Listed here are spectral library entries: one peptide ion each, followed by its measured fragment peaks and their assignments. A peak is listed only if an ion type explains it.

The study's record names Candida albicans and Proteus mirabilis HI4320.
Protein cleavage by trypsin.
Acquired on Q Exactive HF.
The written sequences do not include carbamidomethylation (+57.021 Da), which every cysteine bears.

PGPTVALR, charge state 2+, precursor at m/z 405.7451
127.087: 29 = a2 | 143.118: 13 = int VA-CO |
155.081: 34 = b2 | 158.092: 21 = y1-NH3 |
171.113: 18 = int VA | 173.128: 8 = int TV-CO |
175.119: 95 = y1 | 181.095: 9 = int PT-H2O |
199.108: 15 = int PT | 201.123: 5 = int TV |
238.117: 9 = int GPT-H2O | 256.129: 7 = int GPT |
271.176: 10 = y2-NH3 | 288.202: 6 = y2 |
342.213: 11 = y3-NH3 | 359.240: 26 = y3 |
369.213: 6 = int PTVA | 458.307: 45 = y4 |
559.357: 58 = y5 | 656.408: 36 = y6 |
695.421: 7 = y7-H2O | 696.407: 10 = y7-NH3 |
713.430: 100 = y7
Probability correct: 99%

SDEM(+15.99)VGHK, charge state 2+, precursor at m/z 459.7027
129.102: 100 = y1-H2O | 130.087: 60 = y1-NH3 |
147.113: 97 = y1 | 175.072: 53 = a2 |
185.056: 8 = b2-H2O | 203.066: 58 = b2 |
284.168: 22 = y2 | 294.154: 14 = y5 2+ |
314.096: 14 = b3-H2O | 332.107: 17 = b3 |
341.193: 51 = y3 | 440.257: 31 = y4 |
587.290: 19 = y5
Probability correct: 99%